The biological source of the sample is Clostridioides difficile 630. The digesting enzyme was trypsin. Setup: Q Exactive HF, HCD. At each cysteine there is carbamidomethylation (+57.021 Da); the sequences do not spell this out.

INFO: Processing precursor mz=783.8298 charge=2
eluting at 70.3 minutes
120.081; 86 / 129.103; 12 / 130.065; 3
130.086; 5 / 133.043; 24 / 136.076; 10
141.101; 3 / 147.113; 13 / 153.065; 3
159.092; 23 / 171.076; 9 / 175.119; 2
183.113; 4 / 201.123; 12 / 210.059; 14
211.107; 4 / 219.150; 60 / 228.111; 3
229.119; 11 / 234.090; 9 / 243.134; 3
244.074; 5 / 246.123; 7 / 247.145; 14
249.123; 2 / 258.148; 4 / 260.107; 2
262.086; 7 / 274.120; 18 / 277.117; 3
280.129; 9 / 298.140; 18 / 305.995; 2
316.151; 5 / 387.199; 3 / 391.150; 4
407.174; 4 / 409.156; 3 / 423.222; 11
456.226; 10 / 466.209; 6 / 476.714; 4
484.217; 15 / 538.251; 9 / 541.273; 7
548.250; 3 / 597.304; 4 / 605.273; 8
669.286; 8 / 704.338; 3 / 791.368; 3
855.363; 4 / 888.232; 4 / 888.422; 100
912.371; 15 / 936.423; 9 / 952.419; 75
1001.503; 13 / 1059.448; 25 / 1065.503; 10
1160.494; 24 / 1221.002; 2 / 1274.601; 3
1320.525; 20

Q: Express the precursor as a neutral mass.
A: (m/z − 1.00728) × 2 = 1565.645 Da.

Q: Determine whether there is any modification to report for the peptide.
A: Modifications to report: none.

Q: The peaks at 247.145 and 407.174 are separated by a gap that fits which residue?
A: A difference of 160.029 is observed; it matches cysteine (C) with carbamidomethylation, residue mass 160.031.

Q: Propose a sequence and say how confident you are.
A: FVCTFENMDFEK (confidence 0.99)

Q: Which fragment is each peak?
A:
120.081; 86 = immonium F / 129.103; 12 = y1-18 / 130.065; 3 = none
130.086; 5 = y1-17 / 133.043; 24 = immonium C(cam) / 136.076; 10 = none
141.101; 3 = none / 147.113; 13 = y1 / 153.065; 3 = none
159.092; 23 = none / 171.076; 9 = none / 175.119; 2 = none
183.113; 4 = none / 201.123; 12 = none / 210.059; 14 = none
211.107; 4 = none / 219.150; 60 = a2 / 228.111; 3 = none
229.119; 11 = none / 234.090; 9 = none / 243.134; 3 = none
244.074; 5 = none / 246.123; 7 = none / 247.145; 14 = b2
249.123; 2 = none / 258.148; 4 = y2-18 / 260.107; 2 = none
262.086; 7 = none / 274.120; 18 = none / 277.117; 3 = none
280.129; 9 = none / 298.140; 18 = none / 305.995; 2 = none
316.151; 5 = none / 387.199; 3 = none / 391.150; 4 = none
407.174; 4 = b3 / 409.156; 3 = CTF internal / 423.222; 11 = y3
456.226; 10 = none / 466.209; 6 = none / 476.714; 4 = none
484.217; 15 = none / 538.251; 9 = y4 / 541.273; 7 = none
548.250; 3 = none / 597.304; 4 = none / 605.273; 8 = none
669.286; 8 = y5 / 704.338; 3 = none / 791.368; 3 = none
855.363; 4 = none / 888.232; 4 = none / 888.422; 100 = none
912.371; 15 = y7 / 936.423; 9 = none / 952.419; 75 = none
1001.503; 13 = none / 1059.448; 25 = y8 / 1065.503; 10 = none
1160.494; 24 = y9 / 1221.002; 2 = none / 1274.601; 3 = none
1320.525; 20 = y10

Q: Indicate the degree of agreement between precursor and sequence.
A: By calculation the m/z is 783.8338, which means an error of -5.1 ppm.

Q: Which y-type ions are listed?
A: y1, y3, y4, y5, y7, y8, y9 and y10.